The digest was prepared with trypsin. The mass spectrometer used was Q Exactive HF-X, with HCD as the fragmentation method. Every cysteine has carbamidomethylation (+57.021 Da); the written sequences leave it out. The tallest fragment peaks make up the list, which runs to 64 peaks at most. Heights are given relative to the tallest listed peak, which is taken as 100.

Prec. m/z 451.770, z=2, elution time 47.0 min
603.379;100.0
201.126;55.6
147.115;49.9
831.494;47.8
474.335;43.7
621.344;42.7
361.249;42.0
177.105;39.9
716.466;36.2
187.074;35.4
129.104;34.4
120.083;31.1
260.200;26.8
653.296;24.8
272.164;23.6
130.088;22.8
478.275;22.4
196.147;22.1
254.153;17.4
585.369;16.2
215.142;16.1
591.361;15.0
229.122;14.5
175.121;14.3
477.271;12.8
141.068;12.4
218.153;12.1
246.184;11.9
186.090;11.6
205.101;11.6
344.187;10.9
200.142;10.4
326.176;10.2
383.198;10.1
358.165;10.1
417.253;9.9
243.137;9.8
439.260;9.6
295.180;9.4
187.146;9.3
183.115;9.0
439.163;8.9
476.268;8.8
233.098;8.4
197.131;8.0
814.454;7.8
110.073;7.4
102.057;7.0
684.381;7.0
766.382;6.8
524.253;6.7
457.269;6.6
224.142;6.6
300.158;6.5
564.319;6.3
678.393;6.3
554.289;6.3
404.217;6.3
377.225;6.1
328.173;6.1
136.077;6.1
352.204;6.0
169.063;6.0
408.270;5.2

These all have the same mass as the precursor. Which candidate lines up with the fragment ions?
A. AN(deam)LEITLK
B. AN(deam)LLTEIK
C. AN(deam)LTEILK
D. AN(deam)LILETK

Choice A, AN(deam)LEITLK.

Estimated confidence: secure, 99%
Ions assigned:
* 147.115 = y1
* 260.200 = y2
* 361.249 = y3
* 474.335 = y4
* 603.379 = y5
* 716.466 = y6
* 831.494 = y7
* 187.074 = b2
* 300.158 = b3
* 129.104 = y1-18
* 130.088 = y1-17
* 585.369 = y5-18
* 169.063 = b2-18
* 272.164 = a3
* 187.146 = internal-IT-28
* 197.131 = internal-IT-18
* 201.126 = internal-N(deam)L-28
* 215.142 = internal-IT
* 229.122 = internal-N(deam)L
* 243.137 = internal-LE
* 326.176 = internal-EIT-18
* 344.187 = internal-EIT
* 358.165 = internal-N(deam)LE
* 457.269 = internal-LEIT
* 102.057 = E immonium